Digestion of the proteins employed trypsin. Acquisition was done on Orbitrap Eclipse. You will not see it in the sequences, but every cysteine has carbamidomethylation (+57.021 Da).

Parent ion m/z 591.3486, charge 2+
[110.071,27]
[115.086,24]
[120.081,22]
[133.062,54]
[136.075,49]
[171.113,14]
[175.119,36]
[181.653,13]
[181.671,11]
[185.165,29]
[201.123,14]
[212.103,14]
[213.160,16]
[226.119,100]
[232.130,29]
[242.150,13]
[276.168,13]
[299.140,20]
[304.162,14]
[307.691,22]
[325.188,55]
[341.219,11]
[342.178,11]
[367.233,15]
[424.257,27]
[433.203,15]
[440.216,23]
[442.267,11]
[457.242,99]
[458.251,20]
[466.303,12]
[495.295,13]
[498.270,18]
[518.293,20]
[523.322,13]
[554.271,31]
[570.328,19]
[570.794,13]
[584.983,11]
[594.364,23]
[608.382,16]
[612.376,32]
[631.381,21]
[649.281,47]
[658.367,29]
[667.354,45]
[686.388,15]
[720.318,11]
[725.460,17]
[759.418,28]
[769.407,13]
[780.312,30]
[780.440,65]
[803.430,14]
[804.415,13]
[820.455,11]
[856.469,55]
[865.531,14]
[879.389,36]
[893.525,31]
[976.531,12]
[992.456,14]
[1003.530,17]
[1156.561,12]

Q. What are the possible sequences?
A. VLQTVALPQVN (prob. 99%)

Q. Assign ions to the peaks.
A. 133.062 y1, 185.165 a2, 213.160 b2, 232.130 y2, 325.188 PQV internal, 341.219 b3, 342.178 y3-H2O, 424.257 b4-H2O, 440.216 y4-NH3, 442.267 b4, 457.242 y4, 523.322 b5-H2O, 570.328 y5, 594.364 b6-H2O, 612.376 b6, 725.460 b7

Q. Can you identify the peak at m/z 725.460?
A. At m/z 725.460 the ion is b7, which denotes the first 7 residues (VLQTVAL), charge 1+.

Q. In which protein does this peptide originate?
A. Chaperone MoxR1 (moxR1, Q79FN7), residues 345 to 355.

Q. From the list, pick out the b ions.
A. b2, b3, b4, b6 and b7.